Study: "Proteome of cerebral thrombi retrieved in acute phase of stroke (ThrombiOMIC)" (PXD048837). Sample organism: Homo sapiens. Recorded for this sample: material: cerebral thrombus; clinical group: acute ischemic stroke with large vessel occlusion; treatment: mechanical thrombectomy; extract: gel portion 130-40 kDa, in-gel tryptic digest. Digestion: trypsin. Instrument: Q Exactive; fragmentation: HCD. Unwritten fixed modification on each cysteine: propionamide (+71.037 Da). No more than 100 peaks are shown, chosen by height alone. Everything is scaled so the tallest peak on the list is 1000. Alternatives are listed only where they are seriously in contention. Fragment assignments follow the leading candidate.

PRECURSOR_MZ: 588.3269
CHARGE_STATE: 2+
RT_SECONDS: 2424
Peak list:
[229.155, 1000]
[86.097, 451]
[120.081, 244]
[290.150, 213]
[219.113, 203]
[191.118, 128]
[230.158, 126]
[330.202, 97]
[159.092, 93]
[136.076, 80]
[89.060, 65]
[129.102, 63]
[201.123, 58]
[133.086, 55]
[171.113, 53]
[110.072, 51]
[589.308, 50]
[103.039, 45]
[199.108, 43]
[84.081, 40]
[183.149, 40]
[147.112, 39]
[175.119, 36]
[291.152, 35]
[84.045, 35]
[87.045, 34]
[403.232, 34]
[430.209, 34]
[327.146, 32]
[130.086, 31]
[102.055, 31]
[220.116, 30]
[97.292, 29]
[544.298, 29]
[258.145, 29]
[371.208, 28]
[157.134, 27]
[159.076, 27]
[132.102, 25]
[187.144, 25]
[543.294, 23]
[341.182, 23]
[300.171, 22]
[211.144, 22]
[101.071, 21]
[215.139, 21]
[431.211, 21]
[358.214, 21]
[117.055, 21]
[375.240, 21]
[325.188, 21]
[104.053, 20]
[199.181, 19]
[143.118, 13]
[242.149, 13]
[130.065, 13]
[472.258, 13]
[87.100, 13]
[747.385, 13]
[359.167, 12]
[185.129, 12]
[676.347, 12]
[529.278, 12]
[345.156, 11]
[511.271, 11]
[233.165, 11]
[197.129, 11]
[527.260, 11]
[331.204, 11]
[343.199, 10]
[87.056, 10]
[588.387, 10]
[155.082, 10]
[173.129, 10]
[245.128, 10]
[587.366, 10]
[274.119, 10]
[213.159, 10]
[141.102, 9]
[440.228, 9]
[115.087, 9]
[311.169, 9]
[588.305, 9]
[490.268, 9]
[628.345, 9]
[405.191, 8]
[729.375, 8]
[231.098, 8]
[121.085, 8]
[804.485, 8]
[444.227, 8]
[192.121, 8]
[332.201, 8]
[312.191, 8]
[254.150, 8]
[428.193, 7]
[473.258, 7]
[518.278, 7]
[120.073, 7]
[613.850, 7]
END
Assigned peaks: y(1) (132.102) | y(2) (229.155) | y(3) (330.202) | b(2) (219.113) | b(3) (290.150) | b(4) (403.232) | b(6) (676.347) | b(7) (747.385) | y(2)-H2O (211.144) | y(3)-H2O (312.191) | b(7)-H2O (729.375) | a(2) (191.118) | a(4) (375.240) | int AV-CO (143.118) | int AL-CO (157.134) | int SA (159.076) | int AV (171.113) | int VT-CO (173.129) | int AL (185.129) | int TP (199.108) | int VT (201.123) | int SAV (258.145) | int WS (274.119) | int LW (300.171) | int WSA-H2O (327.146) | int WSA (345.156) | int ALW (371.208) | int FALW (518.278) | immonium L/I (86.097) | immonium F (120.081) | immonium W (159.092) | immonium L/I iso1 (87.100) | immonium F iso1 (121.085) | a(2) iso1 (192.121) | b(2) iso1 (220.116) | y(2) iso1 (230.158) | b(3) iso1 (291.152) | y(3) iso1 (331.204)
Best match: AFALWSAVTPL (confidence 0.99)
Calculated mass: 1174.6386 Da
Precursor error: +0.5 ppm
Share of listed intensity explained: 70%
Bonds covered: 8 of 10
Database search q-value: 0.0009
Species: Homo sapiens
Specificity: one end was not made by the enzyme